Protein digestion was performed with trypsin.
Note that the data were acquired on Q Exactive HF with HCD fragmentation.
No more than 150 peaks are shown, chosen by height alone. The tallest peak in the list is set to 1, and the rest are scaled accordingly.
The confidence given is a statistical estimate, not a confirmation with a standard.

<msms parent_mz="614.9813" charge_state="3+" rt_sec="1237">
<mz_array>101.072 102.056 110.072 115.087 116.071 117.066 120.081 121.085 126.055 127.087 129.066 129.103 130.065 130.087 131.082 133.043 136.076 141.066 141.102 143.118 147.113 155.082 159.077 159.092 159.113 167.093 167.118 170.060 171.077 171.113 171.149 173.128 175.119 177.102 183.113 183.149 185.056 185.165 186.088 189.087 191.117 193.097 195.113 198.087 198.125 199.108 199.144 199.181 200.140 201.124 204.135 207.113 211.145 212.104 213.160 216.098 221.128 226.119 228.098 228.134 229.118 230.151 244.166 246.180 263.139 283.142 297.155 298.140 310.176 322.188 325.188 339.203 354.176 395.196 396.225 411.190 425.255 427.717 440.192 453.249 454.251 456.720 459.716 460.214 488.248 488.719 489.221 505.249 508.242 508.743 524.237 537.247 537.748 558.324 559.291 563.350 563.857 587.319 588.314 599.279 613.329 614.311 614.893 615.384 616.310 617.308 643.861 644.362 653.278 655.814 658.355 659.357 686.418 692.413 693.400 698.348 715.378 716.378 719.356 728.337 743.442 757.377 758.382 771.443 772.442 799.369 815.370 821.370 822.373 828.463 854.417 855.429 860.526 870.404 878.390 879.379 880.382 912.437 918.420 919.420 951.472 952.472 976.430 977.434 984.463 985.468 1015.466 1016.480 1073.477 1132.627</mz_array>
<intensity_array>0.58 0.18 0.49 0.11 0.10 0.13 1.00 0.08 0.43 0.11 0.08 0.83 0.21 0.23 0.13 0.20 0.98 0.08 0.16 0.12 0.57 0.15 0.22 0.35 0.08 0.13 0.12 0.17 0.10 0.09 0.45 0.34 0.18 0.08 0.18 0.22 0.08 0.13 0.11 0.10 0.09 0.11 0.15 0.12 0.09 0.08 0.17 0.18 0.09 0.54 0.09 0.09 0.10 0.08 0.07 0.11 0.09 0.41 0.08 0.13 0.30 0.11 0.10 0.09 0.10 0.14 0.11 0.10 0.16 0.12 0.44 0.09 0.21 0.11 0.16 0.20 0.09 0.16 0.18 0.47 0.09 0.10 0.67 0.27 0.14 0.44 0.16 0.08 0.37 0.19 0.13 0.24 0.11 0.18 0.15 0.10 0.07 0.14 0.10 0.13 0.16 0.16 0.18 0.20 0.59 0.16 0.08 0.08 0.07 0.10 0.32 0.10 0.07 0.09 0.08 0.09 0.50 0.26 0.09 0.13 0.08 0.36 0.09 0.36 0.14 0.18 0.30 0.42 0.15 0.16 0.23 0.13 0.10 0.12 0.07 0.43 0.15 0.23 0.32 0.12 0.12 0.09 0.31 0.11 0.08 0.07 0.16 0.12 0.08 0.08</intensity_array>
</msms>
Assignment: [+57.0215]-APQVYVLPPPAEEM[+15.9949]TK (prob. 60%)
Measured neutral mass: 1841.922 Da
Labelled peaks: 101.072 a1, 102.056 immonium E, 116.071 y2-NH3++, 129.066 b1, 129.103 y1-H2O, 130.087 y1-NH3, 136.076 immonium Y, 147.113 y1, 198.125 a2, 226.119 b2, 230.151 y2-H2O, 298.140 PAE internal, 325.188 PQV internal, 354.176 b3, 395.196 y3, 411.190 y7++, 427.717 y8-CH4SO++, 453.249 b4, 454.251 b4 M+1, 459.716 y8++, 460.214 y8++ M+1, 488.248 PQVY internal, 508.242 y9++, 508.743 y9++ M+1, 524.237 y4, 587.319 PQVYV internal, 599.279 b5-NH3, 653.278 y5, 698.348 b6-NH3, 715.378 b6, 716.378 b6 M+1, 757.377 y7-CH4SO, 758.382 y7-CH4SO M+1, 821.370 y7, 822.373 y7 M+1, 828.463 b7, 918.420 y8, 919.420 y8 M+1